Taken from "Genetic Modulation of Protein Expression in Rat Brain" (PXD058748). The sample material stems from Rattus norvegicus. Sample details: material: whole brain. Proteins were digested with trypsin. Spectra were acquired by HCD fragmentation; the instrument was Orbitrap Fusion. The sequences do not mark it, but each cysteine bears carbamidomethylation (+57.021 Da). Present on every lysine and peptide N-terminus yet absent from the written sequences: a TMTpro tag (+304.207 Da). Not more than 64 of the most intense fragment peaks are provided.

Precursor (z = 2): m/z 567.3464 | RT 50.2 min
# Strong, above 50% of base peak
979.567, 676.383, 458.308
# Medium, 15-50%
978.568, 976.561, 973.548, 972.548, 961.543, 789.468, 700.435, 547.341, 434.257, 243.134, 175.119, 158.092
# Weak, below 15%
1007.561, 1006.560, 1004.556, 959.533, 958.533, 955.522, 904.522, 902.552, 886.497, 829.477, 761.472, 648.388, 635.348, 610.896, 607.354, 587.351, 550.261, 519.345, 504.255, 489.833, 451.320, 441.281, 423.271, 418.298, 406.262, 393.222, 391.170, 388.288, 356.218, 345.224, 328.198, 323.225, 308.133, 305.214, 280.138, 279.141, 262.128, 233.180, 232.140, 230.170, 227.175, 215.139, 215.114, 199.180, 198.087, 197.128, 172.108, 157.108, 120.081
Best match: ELELLGR
Assignment confidence: high, 99%
Mods: only the fixed ones
Molecular formula: C44[13C]7H89N11[15N]2O15
Calculated monoisotopic mass: 1132.6777 Da
Share of listed intensity explained: 51%
Bonds covered: 6 of 6
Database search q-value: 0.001
Measured neutral mass: 1132.678 Da
Stretches of unproven order: none
Fragment matches: 676.38 (b3) | 458.31 (y4) | 700.44 (y6) | 175.12 (y1) | 789.47 (b4) | 434.26 (b1) | 158.09 (y1-NH3) | 243.13 (int LE) | 547.34 (b2) | 215.11 (y2-NH3) | 232.14 (y2) | 356.22 (int LEL) | 345.22 (y3) | 305.21 (whole tag) | 328.20 (y3-NH3) | 648.39 (a3) | 406.26 (a1) | 587.35 (y5) | 761.47 (a4) | 199.18 (int LL-CO) | 215.14 (int LE-CO) | 441.28 (y4-NH3) | 157.11 (y1-H2O) | 902.55 (b5) | 227.18 (int LL) | 519.35 (a2)